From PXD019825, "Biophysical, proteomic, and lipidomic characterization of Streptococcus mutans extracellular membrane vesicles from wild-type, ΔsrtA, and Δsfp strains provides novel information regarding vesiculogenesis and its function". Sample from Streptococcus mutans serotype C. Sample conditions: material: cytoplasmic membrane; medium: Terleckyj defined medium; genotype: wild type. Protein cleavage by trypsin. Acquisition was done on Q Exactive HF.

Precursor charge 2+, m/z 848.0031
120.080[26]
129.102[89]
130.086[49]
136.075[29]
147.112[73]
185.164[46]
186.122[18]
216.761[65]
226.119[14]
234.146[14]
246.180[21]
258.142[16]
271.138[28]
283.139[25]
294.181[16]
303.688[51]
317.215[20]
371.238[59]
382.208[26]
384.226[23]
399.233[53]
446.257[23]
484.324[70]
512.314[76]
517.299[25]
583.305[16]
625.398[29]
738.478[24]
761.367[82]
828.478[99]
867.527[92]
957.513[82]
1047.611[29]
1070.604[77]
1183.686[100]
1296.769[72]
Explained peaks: 147.112 is y1+, 246.180 is y2+, 317.215 is y3+, 446.257 is y4+, 517.299 is y5+, 828.478 is y8+, 957.513 is y9+, 1070.604 is y10+, 1183.686 is y11+, 1296.769 is y12+, 186.122 is b2+, 399.233 is b4+, 512.314 is b5+, 625.398 is b6+, 738.478 is b7+, 867.527 is b8+, 129.102 is y1-H2O+, 130.086 is y1-NH3+, 283.139 is b3-NH3+, 382.208 is b4-NH3+, 1047.611 is b10-H2O+, 371.238 is a4+, 484.324 is a5+, 271.138 is internal GNV, 583.305 is internal PTIAEA
Assignment: KGNVILLEPTIAEAVK 99%
Molecular formula: C77H135N19O23 | Precursor error: -3.6 ppm | Matched intensity: 77% | Backbone bonds with an ion: 11 of 15 | Protein's organism: Streptococcus mutans | Measured neutral mass: 1693.992 Da